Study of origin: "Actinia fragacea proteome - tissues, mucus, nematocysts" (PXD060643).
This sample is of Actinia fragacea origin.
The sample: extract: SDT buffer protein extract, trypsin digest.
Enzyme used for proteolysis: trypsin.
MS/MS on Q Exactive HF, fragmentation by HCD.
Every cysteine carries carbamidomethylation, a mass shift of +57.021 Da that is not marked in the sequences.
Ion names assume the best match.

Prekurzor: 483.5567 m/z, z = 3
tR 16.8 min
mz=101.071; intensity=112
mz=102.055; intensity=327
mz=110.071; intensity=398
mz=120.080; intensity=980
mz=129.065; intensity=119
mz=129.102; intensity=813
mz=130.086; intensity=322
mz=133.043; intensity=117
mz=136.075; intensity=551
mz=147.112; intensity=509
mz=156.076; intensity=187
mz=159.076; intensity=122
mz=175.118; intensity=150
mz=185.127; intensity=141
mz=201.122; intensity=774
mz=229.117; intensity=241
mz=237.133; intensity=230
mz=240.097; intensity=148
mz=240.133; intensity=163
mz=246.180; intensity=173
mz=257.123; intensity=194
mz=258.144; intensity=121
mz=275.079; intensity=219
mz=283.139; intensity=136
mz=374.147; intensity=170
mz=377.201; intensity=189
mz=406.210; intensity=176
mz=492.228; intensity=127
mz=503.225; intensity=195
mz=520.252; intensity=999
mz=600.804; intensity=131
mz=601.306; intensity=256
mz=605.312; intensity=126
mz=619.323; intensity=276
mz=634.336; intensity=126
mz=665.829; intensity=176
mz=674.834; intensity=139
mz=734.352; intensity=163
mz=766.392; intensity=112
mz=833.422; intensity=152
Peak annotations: imm E (102.055), imm H (110.071), imm F (120.080), y1-H2O (129.102), y1-NH3 (130.086), imm C(cam) (133.043), y1 (147.112), y2 (246.180), internal-VNC (374.147), y3 (406.210), y4-NH3 (503.225), y4 (520.252), y5 (619.323), y6 (766.392)
Best match: NSEHTNFVNCVK 99%
Modifications: only the fixed ones; Chemical formula: C60H93N19O21S; Monoisotopic mass: 1447.6514 Da; Precursor mass error: -2.2 ppm; Cleavages seen: 6 of 11; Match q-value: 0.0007; Source protein: Actin-interacting protein 1 (LOC116298675, A0A6P8ICY5); Protein positions: 185-196; Observed mass: 1447.648 Da
Further peaks fit a co-eluting peptide: VEQEKVELDTEK, charge 3, m/z 482.91; its peaks: b2 (229.117), y3 (377.201), y4 (492.228), y5 (605.312), y6 (734.352), y7 (833.422)